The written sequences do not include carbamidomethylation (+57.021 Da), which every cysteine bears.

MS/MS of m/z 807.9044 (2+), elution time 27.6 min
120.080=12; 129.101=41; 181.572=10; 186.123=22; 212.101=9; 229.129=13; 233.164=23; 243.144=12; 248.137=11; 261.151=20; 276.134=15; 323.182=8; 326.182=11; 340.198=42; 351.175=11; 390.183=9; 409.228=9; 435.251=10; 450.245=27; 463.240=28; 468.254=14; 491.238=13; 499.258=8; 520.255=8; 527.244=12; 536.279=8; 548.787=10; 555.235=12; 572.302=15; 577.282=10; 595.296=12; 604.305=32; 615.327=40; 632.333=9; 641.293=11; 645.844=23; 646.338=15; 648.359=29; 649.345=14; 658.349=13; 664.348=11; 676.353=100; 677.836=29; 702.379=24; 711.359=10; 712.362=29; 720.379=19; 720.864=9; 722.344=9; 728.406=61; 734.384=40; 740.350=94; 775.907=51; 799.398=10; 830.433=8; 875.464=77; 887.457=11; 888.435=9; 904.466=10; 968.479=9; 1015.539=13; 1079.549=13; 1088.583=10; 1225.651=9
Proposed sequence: GKGM(+15.99)HGGVPGGKQFIE
Conf.: confident, 99%
Mods: oxidation on M4
Chemical formula: C70H111N21O21S
Bond coverage: 10 of 15
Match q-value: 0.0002
Protein: Extracellular glycoprotein lacritin (LACRT, Q9GZZ8)
Residues whose order the peaks leave open: G1-K2, P9-K12
Peak annotations: 120.080 F immonium | 186.123 b2+ | 243.144 b3+ | 326.182 b4-CH4SO+ | 340.198 int(PGGK) | 390.183 b4+ | 463.240 b5-CH4SO+ | 527.244 b5+ | 536.279 y4+ | 595.296 b13-H2O++ | 604.305 b13++ | 615.327 int(PGGKQF) | 641.293 b7+ | 676.353 b8-CH4SO+ | 677.836 b14++ | 712.362 a8+ | 722.344 b8-H2O+ | 734.384 b15++ | 740.350 b8+ | 775.907 parent-CH4SO++ | 799.398 parent-NH3++ | 830.433 b10-CH4SO+ | 875.464 y8+ | 887.457 b11-CH4SO+ | 1079.549 b12+ | 1088.583 y11+ | 1225.651 y12+

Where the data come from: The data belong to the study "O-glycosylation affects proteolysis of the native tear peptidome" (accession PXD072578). The sample comes from Homo sapiens. Endogenous (native) tear fluid peptides were profiled to characterise circulating O-glycopeptides and how O-glycan proximity affects proteolytic cleavage. Tear fluid from two individual donors and one pooled sample was analysed label-free without enzymatic digestion. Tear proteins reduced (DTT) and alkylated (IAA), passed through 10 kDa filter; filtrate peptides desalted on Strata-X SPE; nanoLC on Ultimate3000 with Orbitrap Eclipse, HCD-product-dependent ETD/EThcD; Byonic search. Experimental condition: material: tear fluid; extract: endogenous peptides (10 kDa filtrate). Which protease was used? None; the peptides were measured undigested. Recorded with HCD fragmentation (instrument: Orbitrap Eclipse).